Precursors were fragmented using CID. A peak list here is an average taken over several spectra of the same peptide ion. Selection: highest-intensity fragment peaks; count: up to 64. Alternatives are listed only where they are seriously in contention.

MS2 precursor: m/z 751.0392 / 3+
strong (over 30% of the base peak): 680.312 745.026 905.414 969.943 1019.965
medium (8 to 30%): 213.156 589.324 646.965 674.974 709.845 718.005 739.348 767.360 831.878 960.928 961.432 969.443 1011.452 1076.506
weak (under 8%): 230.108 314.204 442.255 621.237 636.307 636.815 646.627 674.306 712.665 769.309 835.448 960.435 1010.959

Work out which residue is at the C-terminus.
K, lysine.

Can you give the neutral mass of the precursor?
Evaluating 3 × (m/z − 1.00728) gives 2250.096 Da.

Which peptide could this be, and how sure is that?
VLTQFEDFANHNAFDLLEK - 99%

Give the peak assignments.
y7+ 835.448; y11++ 636.307; y12++ 709.845; y13++ 767.360; y14++ 831.878; y15++ 905.414; y16++ 969.443; y16+++ 646.627; y17++ 1019.965; y17+++ 680.312; y18++ 1076.506; y18+++ 718.005; b2+ 213.156; b3+ 314.204; b4+ 442.255; b5+ 589.324; y16-H2O++ 960.435; y16-NH3++ 960.928; y17-H2O++ 1010.959; y17-NH3++ 1011.452; precursor-H2O+++ 745.026; TQ internal 230.108; y11++ isotope 636.815; y16+++ isotope 646.965; y16-NH3++ isotope 961.432; y16++ isotope 969.943